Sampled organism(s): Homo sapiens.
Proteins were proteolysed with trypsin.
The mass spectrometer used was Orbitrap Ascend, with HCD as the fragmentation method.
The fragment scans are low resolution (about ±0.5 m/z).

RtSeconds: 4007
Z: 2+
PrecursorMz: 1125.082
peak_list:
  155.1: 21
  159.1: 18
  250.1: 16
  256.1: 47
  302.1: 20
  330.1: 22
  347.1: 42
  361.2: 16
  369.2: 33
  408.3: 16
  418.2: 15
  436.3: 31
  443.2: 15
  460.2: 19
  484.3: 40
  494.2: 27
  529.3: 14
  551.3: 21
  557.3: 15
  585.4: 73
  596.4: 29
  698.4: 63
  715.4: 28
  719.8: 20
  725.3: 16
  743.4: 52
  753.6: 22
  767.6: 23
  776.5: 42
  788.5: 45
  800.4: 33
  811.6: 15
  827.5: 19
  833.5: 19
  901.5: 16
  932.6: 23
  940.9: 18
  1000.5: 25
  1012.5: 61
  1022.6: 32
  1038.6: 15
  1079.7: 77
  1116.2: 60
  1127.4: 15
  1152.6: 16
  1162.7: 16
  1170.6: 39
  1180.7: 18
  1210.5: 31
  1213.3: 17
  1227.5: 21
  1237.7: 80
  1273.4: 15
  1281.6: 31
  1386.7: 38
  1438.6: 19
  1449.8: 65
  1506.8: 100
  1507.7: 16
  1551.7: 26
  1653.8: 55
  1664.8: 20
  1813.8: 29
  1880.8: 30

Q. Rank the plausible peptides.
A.
1. K(+8.01)IWC(+57.02)FGPDGTGPNILTDITK(+8.01), 99%

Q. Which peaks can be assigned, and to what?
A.
y1 +K(+8.01)	155.1
y2 +T	256.1
y3 +I	369.2
y4 +D	484.3
y5 +T	585.4
y6 +L	698.4
y7 +I	811.6
y9 +PN	1022.6
y10 +G	1079.7
y11 +T	1180.7
y12 +G	1237.7
y14 +PD	1449.8
y15 +G	1506.8
y16 +F	1653.8
y16++	827.5
y17 +C(+57.02)	1813.8
y18++ +W	1000.5
b2 +K(+8.01)I	250.1
b3 +W	436.3
b4 +C(+57.02)	596.4
b5 +F	743.4
b6 +G	800.4
b8 +PD	1012.5
b10 +GT	1170.6
b11 +G	1227.5
b13 +PN	1438.6
b13++	719.8
b14 +I	1551.7
b14++	776.5
b15 +L	1664.8
b17 +TD	1880.8
b17++	940.9
y11-H2O	1162.7
b3-H2O	418.2
b5-H2O	725.3
b10-H2O	1152.6
b11-NH3	1210.5
a3	408.3
a5	715.4
precursor-H2O++	1116.2
immonium W	159.1
y15 isotope	1507.7

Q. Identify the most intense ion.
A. Identity of m/z 1506.8: y15 - the last 15 residues (GPDGTGPNILTDITK), charge 1+.

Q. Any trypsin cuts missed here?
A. No missed cleavages.